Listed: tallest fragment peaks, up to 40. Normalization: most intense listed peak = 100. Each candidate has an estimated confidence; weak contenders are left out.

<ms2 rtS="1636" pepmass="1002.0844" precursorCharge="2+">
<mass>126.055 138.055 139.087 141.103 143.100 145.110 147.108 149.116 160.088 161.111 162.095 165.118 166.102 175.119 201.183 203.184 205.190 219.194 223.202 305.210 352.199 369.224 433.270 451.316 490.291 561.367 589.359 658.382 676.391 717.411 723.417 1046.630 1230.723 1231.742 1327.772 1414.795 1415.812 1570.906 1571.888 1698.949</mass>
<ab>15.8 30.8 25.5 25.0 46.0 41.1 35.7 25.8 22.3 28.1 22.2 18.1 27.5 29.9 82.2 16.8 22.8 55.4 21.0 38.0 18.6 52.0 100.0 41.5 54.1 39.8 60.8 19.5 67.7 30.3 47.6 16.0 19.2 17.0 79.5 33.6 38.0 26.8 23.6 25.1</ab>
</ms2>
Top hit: (+304.21)-QGVSPPSPLIPSAVPPR
P(correct): 99%
Modifications: an iTRAQ 8-plex tag on the N-terminus
Molecular formula: C84[13C]7H151N24[15N]O25
Monoisotopic mass: 2002.1518 Da
Share of listed intensity explained: 49%
Bond coverage: 9 of 16
Protein's organism: Acanthochromis polyacanthus
Observed mass: 2002.154 Da
Order not fixed by the main ion series: P6-S7, P8-I10, P11-V14
Fragment matches: y1 175.119, intact tag 305.210, y3-NH3 352.199, y3 369.224, b1 433.270, b2 490.291, a3 561.367, b3 589.359, b4-H2O 658.382, b4 676.391, y7 723.417, y10 1046.630, y12 1230.723, y13 1327.772, y14 1414.795, y16 1570.906

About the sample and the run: The sample under study is from Acanthochromis polyacanthus. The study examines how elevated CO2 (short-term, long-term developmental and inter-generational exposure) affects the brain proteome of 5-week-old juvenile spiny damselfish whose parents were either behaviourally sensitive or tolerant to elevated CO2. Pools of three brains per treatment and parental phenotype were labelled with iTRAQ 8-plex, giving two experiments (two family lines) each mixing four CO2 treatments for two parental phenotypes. Recorded for this sample: material: whole brain; time: juvenile, 5 weeks old; extract: protein, tryptic peptides, SCX fractionated; mixed channels: control and elevated CO2 (short-term, long-term, inter-generational) for sensitive and tolerant parental phenotypes. Enzymatic digestion was performed using trypsin. MS instrument: Q Exactive HF.